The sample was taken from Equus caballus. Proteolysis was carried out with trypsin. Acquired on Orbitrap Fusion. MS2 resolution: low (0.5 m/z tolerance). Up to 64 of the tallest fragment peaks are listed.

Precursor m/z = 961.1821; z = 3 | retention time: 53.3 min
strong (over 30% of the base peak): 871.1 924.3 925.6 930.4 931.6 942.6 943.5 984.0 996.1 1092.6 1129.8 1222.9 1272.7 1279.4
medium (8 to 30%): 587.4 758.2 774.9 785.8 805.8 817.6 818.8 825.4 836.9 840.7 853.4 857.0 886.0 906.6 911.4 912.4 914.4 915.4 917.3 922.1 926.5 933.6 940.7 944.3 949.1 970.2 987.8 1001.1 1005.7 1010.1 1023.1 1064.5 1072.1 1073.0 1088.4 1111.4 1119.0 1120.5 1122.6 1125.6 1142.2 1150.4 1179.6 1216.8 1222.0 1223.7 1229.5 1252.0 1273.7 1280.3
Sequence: NPILWNVADVVIKFPEEDAPSTVLSK
Conf.: 90%
Modifications: none
Precursor mass error: -1.0 ppm
Matched intensity: 22%
Annotation:
  1272.7 y12
  930.4 y17++
  987.8 y18++
  1023.1 y19++
  1129.8 y21++
  1222.9 y22++
  1279.4 y23++
  1122.6 b10
  805.8 b14++
  1273.7 y12 iso1